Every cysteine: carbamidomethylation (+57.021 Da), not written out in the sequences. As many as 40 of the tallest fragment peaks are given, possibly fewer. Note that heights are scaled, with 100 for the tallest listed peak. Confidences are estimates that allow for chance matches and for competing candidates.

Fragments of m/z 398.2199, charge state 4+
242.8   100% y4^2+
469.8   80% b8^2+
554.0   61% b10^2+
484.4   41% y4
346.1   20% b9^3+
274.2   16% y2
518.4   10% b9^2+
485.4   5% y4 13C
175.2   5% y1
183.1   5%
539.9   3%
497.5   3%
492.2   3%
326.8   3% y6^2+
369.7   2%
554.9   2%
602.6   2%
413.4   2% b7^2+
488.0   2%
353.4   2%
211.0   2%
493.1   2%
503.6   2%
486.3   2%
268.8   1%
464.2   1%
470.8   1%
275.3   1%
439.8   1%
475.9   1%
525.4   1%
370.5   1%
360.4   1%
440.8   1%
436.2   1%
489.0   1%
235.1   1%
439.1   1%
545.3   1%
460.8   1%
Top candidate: CKVHNEGLPAPIVR
Certainty: 99%
Other contenders: nothing close
Theoretical neutral mass: 1588.8508 Da
Error: -0.2 ppm
Explained intensity: 87%
Cleavages seen: 6 of 13
Protein's organism: Bos taurus
Residues the ladder does not order: C1-G7, P11-I12

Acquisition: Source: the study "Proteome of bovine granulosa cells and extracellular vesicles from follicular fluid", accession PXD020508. Biological source: Bos taurus. Recorded for this sample: material: follicular fluid extracellular vesicles; setting: small antral follicles 3-6 mm; extract: SDS-PAGE 10 bands, in-gel trypsin digest. Proteolytic enzyme: trypsin. Acquisition was done on LTQ Orbitrap Velos. MS2 resolution: low (0.5 m/z tolerance).